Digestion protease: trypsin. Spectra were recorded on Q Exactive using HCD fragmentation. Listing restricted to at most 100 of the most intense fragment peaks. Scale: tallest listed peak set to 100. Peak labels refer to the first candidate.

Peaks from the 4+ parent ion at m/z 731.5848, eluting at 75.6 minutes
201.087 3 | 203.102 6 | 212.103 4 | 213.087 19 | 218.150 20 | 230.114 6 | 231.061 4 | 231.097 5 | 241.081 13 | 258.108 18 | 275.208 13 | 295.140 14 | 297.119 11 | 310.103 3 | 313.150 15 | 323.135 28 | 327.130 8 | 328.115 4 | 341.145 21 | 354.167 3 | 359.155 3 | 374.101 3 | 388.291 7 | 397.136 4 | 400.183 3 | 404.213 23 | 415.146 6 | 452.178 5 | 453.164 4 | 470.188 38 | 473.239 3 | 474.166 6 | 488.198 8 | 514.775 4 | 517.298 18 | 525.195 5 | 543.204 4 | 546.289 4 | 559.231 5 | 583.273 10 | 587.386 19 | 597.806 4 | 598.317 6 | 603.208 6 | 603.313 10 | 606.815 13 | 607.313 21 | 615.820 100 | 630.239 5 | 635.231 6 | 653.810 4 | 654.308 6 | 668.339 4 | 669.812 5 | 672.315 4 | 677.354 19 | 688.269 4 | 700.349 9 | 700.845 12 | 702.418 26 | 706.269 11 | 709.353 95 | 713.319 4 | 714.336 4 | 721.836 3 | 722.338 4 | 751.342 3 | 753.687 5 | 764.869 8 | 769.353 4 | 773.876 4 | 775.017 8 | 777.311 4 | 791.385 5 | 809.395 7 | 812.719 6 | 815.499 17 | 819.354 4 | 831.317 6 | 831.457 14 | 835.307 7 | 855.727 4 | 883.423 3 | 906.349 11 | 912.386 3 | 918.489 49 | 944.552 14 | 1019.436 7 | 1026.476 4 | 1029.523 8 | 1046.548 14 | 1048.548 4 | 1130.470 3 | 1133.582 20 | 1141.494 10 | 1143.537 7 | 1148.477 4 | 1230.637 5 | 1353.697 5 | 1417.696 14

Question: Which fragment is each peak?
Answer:
203.102,a(2)
213.087,b(2)-H2O
231.097,b(2)
275.208,y(2)
327.130,int PDN
341.145,b(3)-H2O
359.155,b(3)
388.291,y(3)
470.188,b(4)-H2O
473.239,y(12)^3
474.166,int PDNM[Oxidation]
488.198,b(4)
546.289,y(9)^2
583.273,b(5)-H2O
587.386,y(5)
603.208,int PDNM[Oxidation]E
603.313,y(10)^2
654.308,b(6)-H2O
672.315,b(6)
677.354,y(12)-CH4SO^2
700.349,y(12)-H2O^2
700.845,y(12)-NH3^2
702.418,y(6)
709.353,y(12)^2
751.342,y(19)^3
764.869,y(13)-H2O^2
773.876,y(13)^2
775.017,y(20)^3
809.395,y(14)^2
812.719,y(21)^3
815.499,y(7)
855.727,y(22)^3
1026.476,b(9)-H2O
1141.494,b(10)-H2O
1353.697,y(12)-CH4SO
1417.696,y(12)

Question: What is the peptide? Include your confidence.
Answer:
1) ETQELAKDEDM[Oxidation]AEPDNM[Oxidation]EIDAQIKK [99%]

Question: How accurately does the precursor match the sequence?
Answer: Expected m/z 731.5850; deviation -0.3 ppm.

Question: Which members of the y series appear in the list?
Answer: y2, y3, y5, y6, y7, y9, y10, y12, y13, y14, y19, y20, y21 and y22.

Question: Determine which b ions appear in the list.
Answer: b2, b3, b4 and b6.